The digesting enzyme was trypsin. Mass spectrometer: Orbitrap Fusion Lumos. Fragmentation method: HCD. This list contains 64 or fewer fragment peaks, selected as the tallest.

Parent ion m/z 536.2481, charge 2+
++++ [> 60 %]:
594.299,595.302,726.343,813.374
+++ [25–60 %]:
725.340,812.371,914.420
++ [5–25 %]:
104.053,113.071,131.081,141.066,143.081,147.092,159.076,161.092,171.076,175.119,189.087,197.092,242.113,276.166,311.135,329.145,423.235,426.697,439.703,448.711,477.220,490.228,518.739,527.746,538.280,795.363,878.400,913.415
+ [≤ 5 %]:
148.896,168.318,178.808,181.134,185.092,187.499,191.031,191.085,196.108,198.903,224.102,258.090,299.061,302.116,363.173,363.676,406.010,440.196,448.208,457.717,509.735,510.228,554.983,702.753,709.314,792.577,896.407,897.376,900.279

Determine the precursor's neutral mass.
It comes to 1070.482 Da, via (m/z − 1.00728) × 2.

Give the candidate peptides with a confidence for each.
GTTSMGNFTR
Match confidence: secure, 99%

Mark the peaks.
immonium M = 104.053, a2 = 131.081, b2-18 = 141.066, b2 = 159.076, y1 = 175.119, b3-18 = 242.113, y2 = 276.166, b4-18 = 329.145, y6^2+ = 363.173, y3 = 423.235, y8-18^2+ = 448.208, y5 = 594.299, y6 = 725.340, y7 = 812.371, b9 = 897.376, y8 = 913.415

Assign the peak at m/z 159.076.
m/z: 159.076 | Ion: b2 | Description: the first 2 residues (GT), charge 1+

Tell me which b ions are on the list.
b2 and b9.

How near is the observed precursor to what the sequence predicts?
The calculated m/z comes out at 536.2480, for an error of +0.1 ppm.